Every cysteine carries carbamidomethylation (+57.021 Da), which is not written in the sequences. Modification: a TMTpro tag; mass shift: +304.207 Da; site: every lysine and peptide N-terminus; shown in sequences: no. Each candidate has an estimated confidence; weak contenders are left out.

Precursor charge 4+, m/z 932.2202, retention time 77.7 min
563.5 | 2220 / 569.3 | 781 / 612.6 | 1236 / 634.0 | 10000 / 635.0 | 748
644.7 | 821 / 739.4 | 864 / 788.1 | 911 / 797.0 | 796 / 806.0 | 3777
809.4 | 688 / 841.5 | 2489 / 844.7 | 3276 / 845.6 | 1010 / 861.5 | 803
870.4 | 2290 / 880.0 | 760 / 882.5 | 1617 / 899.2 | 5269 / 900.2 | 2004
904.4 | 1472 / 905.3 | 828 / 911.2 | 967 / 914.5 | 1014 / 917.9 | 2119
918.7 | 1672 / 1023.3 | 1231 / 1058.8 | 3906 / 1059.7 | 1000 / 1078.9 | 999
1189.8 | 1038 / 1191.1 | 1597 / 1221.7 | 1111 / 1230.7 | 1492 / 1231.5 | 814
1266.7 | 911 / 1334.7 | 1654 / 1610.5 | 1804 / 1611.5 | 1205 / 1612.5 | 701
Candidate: SISEIKPPNLFPLAPQEITHCHDEDDD [0.90]
Modified residues: only the fixed ones | Formula: C151[13C]14H255N37[15N]4O54S | Share of listed intensity explained: 50% | Bonds covered: 7 of 26 | Protein match: Cytosolic purine 5'-nucleotidase (NT5C2, P49902) | Location: 527-553 | Protein's organism: Homo sapiens | Termini: one end was not made by the enzyme
Assignments:
563.5 | 2220 (?) / 569.3 | 781 (?) / 612.6 | 1236 (?) / 634.0 | 10000 (b6++) / 635.0 | 748 (?)
644.7 | 821 (?) / 739.4 | 864 (?) / 788.1 | 911 (b9++) / 797.0 | 796 (y13-H2O++) / 806.0 | 3777 (y13++)
809.4 | 688 (?) / 841.5 | 2489 (y14++) / 844.7 | 3276 (b10++) / 845.6 | 1010 (?) / 861.5 | 803 (?)
870.4 | 2290 (?) / 880.0 | 760 (?) / 882.5 | 1617 (?) / 899.2 | 5269 (?) / 900.2 | 2004 (?)
904.4 | 1472 (?) / 905.3 | 828 (?) / 911.2 | 967 (?) / 914.5 | 1014 (?) / 917.9 | 2119 (b11++)
918.7 | 1672 (?) / 1023.3 | 1231 (b13++) / 1058.8 | 3906 (b14++) / 1059.7 | 1000 (?) / 1078.9 | 999 (b23+++)
1189.8 | 1038 (?) / 1191.1 | 1597 (?) / 1221.7 | 1111 (y21-H2O++) / 1230.7 | 1492 (y21++) / 1231.5 | 814 (?)
1266.7 | 911 (b6+) / 1334.7 | 1654 (?) / 1610.5 | 1804 (y13+) / 1611.5 | 1205 (?) / 1612.5 | 701 (?)

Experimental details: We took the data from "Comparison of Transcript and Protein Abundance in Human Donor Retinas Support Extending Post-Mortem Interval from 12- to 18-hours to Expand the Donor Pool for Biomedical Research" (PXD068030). Organism: Homo sapiens. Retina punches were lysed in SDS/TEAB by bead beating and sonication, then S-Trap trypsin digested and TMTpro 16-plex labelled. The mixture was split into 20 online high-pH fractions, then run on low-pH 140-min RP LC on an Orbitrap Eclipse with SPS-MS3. Sample conditions: material: retina (macular punch inferior to fovea); mixed in multiplex: post-mortem interval 12 h and 18 h, 7 donors; fraction: high pH fraction 31% acetonitrile. Digestion was done with trypsin. Acquisition details: instrument Orbitrap Eclipse, fragmentation CID. Low-resolution MS/MS; allow 0.5 m/z on fragment masses.